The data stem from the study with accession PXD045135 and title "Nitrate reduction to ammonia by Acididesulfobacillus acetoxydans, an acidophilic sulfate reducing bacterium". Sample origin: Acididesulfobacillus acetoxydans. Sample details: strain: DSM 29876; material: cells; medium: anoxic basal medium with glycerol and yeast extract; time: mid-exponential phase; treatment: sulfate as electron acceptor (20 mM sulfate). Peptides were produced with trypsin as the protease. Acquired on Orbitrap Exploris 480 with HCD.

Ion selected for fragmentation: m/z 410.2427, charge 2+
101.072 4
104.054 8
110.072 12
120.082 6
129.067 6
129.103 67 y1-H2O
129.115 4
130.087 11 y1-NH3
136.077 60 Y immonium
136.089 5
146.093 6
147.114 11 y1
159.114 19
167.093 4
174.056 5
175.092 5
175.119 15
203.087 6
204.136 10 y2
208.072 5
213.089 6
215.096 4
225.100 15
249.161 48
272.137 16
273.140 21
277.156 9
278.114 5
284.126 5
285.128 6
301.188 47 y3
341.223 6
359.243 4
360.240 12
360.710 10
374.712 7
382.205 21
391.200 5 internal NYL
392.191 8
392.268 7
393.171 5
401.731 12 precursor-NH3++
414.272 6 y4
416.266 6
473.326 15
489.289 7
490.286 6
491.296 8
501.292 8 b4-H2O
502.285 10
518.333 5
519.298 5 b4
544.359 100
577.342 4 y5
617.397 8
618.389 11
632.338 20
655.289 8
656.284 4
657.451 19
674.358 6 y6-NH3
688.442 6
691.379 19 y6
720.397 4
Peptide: KNYLPGK
Probability correct: 0.99
Modified residues: none
Intensity explained: 33%
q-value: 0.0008
Taxon: Acididesulfobacillus acetoxydans